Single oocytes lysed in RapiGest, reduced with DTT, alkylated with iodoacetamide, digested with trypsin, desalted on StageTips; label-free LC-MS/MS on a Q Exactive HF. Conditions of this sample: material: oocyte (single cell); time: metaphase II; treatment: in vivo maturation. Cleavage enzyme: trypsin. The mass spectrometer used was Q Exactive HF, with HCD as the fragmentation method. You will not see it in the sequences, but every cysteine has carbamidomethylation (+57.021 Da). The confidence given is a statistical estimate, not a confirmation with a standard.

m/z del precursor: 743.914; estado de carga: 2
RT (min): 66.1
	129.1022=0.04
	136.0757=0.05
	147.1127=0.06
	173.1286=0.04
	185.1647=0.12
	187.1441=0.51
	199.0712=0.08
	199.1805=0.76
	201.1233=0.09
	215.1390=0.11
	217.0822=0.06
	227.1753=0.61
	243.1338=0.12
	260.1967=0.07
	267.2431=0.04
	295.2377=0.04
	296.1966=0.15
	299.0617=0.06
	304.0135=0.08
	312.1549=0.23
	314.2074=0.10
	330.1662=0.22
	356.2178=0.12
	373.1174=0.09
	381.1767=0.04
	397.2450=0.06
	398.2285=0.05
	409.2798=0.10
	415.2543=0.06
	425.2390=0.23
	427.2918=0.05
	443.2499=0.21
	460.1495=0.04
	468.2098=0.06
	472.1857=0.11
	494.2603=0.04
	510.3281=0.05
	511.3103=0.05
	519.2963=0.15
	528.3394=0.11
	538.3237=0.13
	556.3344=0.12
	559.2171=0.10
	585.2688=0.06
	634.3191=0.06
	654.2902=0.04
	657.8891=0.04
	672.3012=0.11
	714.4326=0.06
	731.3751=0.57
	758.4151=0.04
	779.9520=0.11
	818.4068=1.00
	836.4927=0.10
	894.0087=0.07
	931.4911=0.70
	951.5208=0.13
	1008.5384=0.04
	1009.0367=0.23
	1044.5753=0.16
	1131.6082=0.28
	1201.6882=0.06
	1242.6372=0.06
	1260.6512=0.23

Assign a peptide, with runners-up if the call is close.
LLESLISPDCVLK
Conf.: near certain
Could also be: none

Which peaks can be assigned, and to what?
129.1022 -> y1-H2O+ | 147.1127 -> y1+ | 173.1286 -> int. SL-CO | 199.0712 -> int. ES-H2O | 199.1805 -> a2+ | 201.1233 -> int. SL | 215.1390 -> int. LE-CO | 217.0822 -> int. ES | 227.1753 -> b2+ | 243.1338 -> int. LE | 260.1967 -> y2+ | 296.1966 -> int. SLI-H2O | 312.1549 -> int. LES-H2O | 314.2074 -> int. SLI | 330.1662 -> int. LES | 356.2178 -> b3+ | 373.1174 -> int. PDC | 415.2543 -> a4+ | 425.2390 -> b4-H2O+ | 443.2499 -> b4+ | 460.1495 -> int. SPDC | 472.1857 -> int. PDCV | 519.2963 -> y4+ | 528.3394 -> a5+ | 538.3237 -> b5-H2O+ | 556.3344 -> b5+ | 585.2688 -> int. PDCVL | 634.3191 -> y5+ | 731.3751 -> y6+ | 818.4068 -> y7+ | 931.4911 -> y8+ | 1044.5753 -> y9+ | 1131.6082 -> y10+ | 1242.6372 -> y11-H2O+ | 1260.6512 -> y11+

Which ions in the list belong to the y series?
y1, y2, y4, y5, y6, y7, y8, y9, y10 and y11.

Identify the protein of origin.
NACHT, LRR and PYD domains-containing protein 11 (NLRP11, P59045), residues 937 to 949.